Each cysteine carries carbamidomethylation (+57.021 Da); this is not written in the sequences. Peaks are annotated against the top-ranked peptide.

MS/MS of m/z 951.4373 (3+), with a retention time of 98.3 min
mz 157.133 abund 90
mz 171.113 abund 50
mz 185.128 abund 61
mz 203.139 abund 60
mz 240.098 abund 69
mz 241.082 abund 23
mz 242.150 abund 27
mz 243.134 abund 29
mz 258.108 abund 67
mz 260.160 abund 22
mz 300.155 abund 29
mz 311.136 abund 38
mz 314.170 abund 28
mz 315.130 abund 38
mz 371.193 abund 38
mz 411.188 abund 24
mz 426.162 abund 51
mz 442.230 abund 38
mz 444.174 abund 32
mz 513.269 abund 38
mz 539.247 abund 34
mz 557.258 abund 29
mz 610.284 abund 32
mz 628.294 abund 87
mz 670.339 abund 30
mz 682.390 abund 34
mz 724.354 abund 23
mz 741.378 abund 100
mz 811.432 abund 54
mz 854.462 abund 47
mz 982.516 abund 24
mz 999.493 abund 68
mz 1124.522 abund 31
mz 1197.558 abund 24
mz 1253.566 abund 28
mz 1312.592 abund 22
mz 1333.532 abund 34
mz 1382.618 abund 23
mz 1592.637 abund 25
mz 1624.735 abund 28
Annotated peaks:
* 203.139 = y2
* 260.160 = y3
* 185.128 = b2
* 314.170 = b3
* 442.230 = b4
* 513.269 = b5
* 628.294 = b6
* 741.378 = b7
* 854.462 = b8
* 982.516 = b9
* 242.150 = y3-H2O
* 1382.618 = y24-NH3++
* 610.284 = b6-H2O
* 724.354 = b7-NH3
* 157.133 = a2
* 171.113 = internal GL
* 240.098 = internal EQ-H2O
* 243.134 = internal IE
* 258.108 = internal EQ
* 300.155 = internal ADL
* 315.130 = internal QAD
* 371.193 = internal IEQ
* 444.174 = internal EQAD
* 682.390 = internal PRSVLE
Assignment: AIEQADLLQEEDES[+79.9663]PRSVLEEMGLA - 65%; alternatively AIEQADLLQEEDESPRS[+79.9663]VLEEMGLA - 25%
The peaks do not settle the modification site.
Organism: Mus musculus
Measured neutral mass: 2851.290 Da

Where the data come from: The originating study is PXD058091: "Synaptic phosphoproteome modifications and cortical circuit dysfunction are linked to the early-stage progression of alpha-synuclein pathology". The sample was prepared from Mus musculus. Sample conditions: strain: C57; material: sensorimotor cortex homogenate; treatment: alpha-synuclein preformed fibrils; time: 3 months post-injection; extract: phosphopeptide enrichment (PolyMAC). Enzyme: trypsin. The peptide ions were fragmented by HCD; the mass spectrometer was Orbitrap Fusion Lumos.